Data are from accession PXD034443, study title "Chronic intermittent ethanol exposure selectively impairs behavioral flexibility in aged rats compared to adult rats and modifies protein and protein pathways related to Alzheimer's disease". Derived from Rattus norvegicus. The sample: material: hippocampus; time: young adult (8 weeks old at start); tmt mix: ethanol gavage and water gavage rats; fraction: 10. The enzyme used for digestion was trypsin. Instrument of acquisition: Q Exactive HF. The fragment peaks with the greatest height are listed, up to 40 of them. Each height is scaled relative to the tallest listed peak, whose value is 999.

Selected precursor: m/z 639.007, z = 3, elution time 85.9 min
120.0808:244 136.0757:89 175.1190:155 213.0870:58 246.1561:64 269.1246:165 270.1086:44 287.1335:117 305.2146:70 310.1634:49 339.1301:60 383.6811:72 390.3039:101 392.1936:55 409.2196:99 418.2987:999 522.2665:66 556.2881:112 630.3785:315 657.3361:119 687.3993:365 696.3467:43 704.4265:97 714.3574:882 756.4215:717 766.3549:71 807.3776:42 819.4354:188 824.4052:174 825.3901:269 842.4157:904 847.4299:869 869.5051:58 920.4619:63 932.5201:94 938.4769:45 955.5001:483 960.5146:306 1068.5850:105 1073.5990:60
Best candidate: [+304.2071]-LPDGC[+57.0215]LLQGTFYAR
Match confidence: confident, 99%
Runners-up: nothing close
Molecular formula: C80[13C]7H136N20[15N]2O24S | Backbone bonds with an ion: 12 of 13 | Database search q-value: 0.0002 | Protein match: UBX domain protein 6 (Ubxn6, A0A0G2K012) | Precursor neutral mass: 1913.999 Da | Order not fixed by the main ion series: P2-D3
What each peak is: 418.2987 (b1) | 842.4157 (y7) | 714.3574 (y6) | 847.4299 (b5) | 955.5001 (y8) | 687.3993 (b4) | 630.3785 (b3) | 960.5146 (b6) | 825.3901 (y7-NH3) | 120.0808 (imm(F)) | 819.4354 (a5) | 824.4052 (y7-H2O) | 269.1246 (QGT-H2O internal) | 175.1190 (y1) | 657.3361 (y5) | 287.1335 (QGT internal) | 556.2881 (y4) | 1068.5850 (y9) | 390.3039 (a1) | 409.2196 (y3) | 932.5201 (a6) | 136.0757 (imm(Y)) | 305.2146 (tag ion) | 246.1561 (y2) | 1073.5990 (b7) | 213.0870 (PD internal) | 392.1936 (y3-NH3) | 938.4769 (y8-NH3) | 270.1086 (PDG internal) | 696.3467 (y6-H2O)